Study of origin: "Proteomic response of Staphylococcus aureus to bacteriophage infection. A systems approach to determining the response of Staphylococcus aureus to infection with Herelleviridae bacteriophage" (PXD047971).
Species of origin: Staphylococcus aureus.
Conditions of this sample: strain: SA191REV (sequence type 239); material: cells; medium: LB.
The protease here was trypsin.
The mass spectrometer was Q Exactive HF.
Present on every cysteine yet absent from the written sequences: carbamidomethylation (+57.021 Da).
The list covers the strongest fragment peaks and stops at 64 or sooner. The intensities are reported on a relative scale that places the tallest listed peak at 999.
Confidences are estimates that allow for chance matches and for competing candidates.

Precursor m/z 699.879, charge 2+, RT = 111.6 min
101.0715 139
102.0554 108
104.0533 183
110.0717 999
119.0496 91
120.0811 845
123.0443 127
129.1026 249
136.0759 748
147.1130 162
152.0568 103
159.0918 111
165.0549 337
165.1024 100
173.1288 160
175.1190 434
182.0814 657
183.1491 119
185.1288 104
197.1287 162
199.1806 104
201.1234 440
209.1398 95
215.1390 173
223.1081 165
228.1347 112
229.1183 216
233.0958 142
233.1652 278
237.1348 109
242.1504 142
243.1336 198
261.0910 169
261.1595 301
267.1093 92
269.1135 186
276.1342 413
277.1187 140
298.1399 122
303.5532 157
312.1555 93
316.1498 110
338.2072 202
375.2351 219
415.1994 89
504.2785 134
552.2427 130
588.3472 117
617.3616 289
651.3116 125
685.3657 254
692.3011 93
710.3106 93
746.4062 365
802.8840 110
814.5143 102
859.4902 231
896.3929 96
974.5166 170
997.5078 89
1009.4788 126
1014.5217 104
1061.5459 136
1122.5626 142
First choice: [Gln->pyro-Glu]-QLLSDLELESLR [almost certain]
Mods: cyclisation to pyroglutamate on the N-terminus
Chemical formula: C61H103N15O22
Monoisotopic mass: 1397.7402 Da
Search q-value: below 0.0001
Order taken from the database: Q1-L3, S10-L11
Peak identities: 101.0715 -> imm. Q, 102.0554 -> imm. E, 175.1190 -> y1, 197.1287 -> a2, 338.2072 -> b3, 375.2351 -> y3, 504.2785 -> y4, 617.3616 -> y5, 746.4062 -> y6, 859.4902 -> y7, 974.5166 -> y8, 1061.5459 -> y9